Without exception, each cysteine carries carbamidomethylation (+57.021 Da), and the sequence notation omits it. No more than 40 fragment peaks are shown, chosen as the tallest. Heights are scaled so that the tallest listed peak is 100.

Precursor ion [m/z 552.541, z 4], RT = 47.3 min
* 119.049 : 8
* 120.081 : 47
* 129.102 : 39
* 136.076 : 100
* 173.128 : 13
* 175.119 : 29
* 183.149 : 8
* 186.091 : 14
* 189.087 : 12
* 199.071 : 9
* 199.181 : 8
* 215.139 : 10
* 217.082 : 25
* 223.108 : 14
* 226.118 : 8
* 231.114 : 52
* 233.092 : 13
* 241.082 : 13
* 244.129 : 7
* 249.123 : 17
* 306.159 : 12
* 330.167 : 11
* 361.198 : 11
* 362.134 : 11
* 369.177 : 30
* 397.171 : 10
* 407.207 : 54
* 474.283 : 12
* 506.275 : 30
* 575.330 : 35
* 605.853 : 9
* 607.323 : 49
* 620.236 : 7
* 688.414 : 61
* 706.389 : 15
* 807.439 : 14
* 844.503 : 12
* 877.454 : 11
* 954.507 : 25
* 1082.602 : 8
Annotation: 175.119 = y1, 306.159 = y2, 407.207 = y3, 506.275 = y4, 607.323 = y5, 706.389 = y6, 807.439 = y7, 954.507 = y8, 1082.602 = y9, 605.853 = y10²⁺, 249.123 = a2, 189.087 = int SE-CO, 199.071 = int SE-H2O, 217.082 = int SE, 244.129 = int DK, 330.167 = int SEI, 120.081 = immonium F, 136.076 = immonium Y
Top candidate: EFYSEILDKKFTVTVTMR (0.99)
Calculated mass: 2206.1344 Da
Backbone bonds with an ion: 10 of 17
Organism: Homo sapiens
Stretches of unproven order: E1-D8

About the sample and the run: This one is from Homo sapiens. The digesting enzyme was trypsin. MS2 fragmentation method: HCD.